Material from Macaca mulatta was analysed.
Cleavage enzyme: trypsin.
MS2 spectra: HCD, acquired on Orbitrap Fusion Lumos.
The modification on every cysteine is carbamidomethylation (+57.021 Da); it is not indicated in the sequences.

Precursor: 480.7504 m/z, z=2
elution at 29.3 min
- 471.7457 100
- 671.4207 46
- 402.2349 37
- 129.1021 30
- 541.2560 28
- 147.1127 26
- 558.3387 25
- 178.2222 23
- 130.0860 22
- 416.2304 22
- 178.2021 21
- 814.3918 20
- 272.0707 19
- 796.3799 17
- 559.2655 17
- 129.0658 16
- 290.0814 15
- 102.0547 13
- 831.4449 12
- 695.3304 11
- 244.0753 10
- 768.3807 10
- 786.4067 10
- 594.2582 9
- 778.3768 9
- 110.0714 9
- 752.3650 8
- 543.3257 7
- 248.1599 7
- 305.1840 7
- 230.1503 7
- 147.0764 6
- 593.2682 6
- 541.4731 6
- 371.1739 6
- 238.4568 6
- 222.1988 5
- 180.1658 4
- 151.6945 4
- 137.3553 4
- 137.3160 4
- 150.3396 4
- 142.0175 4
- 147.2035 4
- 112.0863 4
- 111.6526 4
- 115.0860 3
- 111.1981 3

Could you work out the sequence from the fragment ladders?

The precursor appears at m/z 480.7504 with charge 2+; its neutral mass is 959.486 Da.

Take water plus a proton (19.018) as the start and read the y series from the C-terminus:
y1 147.1127: +128.0949 = K
y2 248.1599: +101.0472 = T
y3 305.1840: +57.0241 = G
y4 402.2349: +97.0509 = P
y5 558.3387: +156.1038 = R
y6 671.4207: +113.0820 = L/I
y7 831.4449: +160.0242 = C(+57.02)
From the end of the y ladder to the whole peptide (MH+): 129.05 = E

b series | from N-terminus | start H+ (1.007):
b2 290.0814: +289.0741 = possibly C(+57.02) + E
b4 559.2655: +269.1841 = possibly L/I + R
b ion 814.3918: +255.1263 = a gap (residues unknown)
From the final b ion to the whole peptide (MH+ minus water): 128.09 = K

Sequence matched: ECLRPGTK (theoretical mass 959.486 Da). The ladders do not distinguish L from I.

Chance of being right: 99%
Interpreted peaks: 147.1127 (y1); 248.1599 (y2); 305.1840 (y3); 402.2349 (y4); 558.3387 (y5); 671.4207 (y6); 831.4449 (y7); 416.2304 (y7^2+); 290.0814 (b2); 559.2655 (b4); 814.3918 (b7); 129.1021 (y1-H2O); 130.0860 (y1-NH3); 230.1503 (y2-H2O); 272.0707 (b2-H2O); 541.2560 (b4-H2O); 695.3304 (b6-H2O); 796.3799 (b7-H2O); 102.0547 (a1); 471.7457 (prec-H2O^2+); 112.0863 (immonium R-NH3)